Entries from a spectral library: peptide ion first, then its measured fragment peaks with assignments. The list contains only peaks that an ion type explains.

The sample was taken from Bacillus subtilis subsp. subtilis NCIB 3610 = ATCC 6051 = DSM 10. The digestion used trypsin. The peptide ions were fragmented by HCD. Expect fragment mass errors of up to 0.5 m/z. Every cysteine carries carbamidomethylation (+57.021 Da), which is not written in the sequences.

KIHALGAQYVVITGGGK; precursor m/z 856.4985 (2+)
419.2   1000 = y5
736.0   823 = y15(2+)
532.3   809 = y6
318.2   680 = y4
379.2   613 = b3
1149.6   578 = y12
631.3   508 = y7
563.4   499 = b5
261.1   382 = y3
450.3   315 = b4
1150.6   284 = y12 M+1
361.2   234 = b3-H2O
1081.7   226 = b10
420.1   221 = y5 M+1
491.9   220 = b9(2+)
632.3   218 = y7 M+1
535.3   209 = a5
847.5   209 = prec-H2O(2+)
1180.6   206 = b11
982.5   196 = b9
730.4   196 = y8
242.2   191 = b2
819.4   190 = b8
1092.5   176 = y11
204.1   156 = y2
893.4   152 = y9
620.3   143 = b6
214.2   139 = a2
691.3   128 = b7
224.2   122 = b2-H2O
1181.6   120 = b11 M+1
1053.6   114 = a10
401.2   107 = y5-H2O
451.3   102 = b4 M+1
Estimated confidence: 0.99

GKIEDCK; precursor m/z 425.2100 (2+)
664.2   1000 = y5
307.1   718 = y2
422.1   328 = y3
551.1   286 = y4
299.2   169 = b3
543.2   154 = b5
665.3   147 = y5 M+1
Estimated confidence: 0.99